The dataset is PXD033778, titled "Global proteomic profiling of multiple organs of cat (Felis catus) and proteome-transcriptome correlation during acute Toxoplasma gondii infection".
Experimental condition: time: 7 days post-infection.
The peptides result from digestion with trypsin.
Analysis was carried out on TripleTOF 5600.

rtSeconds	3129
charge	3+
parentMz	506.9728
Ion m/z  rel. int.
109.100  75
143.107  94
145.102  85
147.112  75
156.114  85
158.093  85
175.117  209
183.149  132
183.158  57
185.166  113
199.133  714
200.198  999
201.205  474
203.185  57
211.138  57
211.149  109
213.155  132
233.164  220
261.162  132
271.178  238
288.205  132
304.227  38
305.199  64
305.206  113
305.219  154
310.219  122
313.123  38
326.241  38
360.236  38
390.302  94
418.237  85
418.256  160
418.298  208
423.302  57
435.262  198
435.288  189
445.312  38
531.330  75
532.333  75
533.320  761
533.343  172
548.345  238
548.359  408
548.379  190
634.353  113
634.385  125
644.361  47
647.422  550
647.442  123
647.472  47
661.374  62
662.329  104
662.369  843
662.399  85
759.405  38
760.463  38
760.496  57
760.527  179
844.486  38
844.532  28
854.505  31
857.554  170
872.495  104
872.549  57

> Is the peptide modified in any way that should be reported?
Yes. Modification entry: an iTRAQ 8-plex tag on the N-terminus.

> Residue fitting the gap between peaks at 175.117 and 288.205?
For a gap of 113.088, the match is leucine or isoleucine (L/I), with residue mass 113.084.

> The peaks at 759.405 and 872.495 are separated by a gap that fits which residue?
The interval measures 113.090 and matches leucine or isoleucine (L/I), residue mass 113.084.

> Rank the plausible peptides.
[iTRAQ8plex]-IDEPLVLFLR [99%]

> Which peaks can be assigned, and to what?
y(1)-NH3 (158.09); y(1) (175.12); y(2)-NH3 (271.18); y(2) (288.21); internal LVL (326.24); a(1) (390.30); y(3)-NH3 (418.24); b(1) (418.30); y(3) (435.26); y(4)-NH3 (531.33); b(2) (533.32); y(4) (548.36); b(3)-H2O (644.36); y(5) (647.42); b(3) (662.37); b(4) (759.41); y(6) (760.50); b(5)-H2O (854.51); y(7) (857.55); b(5) (872.50)

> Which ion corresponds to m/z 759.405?
m/z: 759.405 | Ion: b(4) | Description: the first 4 residues (IDEP), charge 1+

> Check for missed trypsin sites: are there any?
None were missed.

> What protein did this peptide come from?
CST complex subunit CTC1 (CTC1, A0ABI8AJV6), residues 1134 to 1143.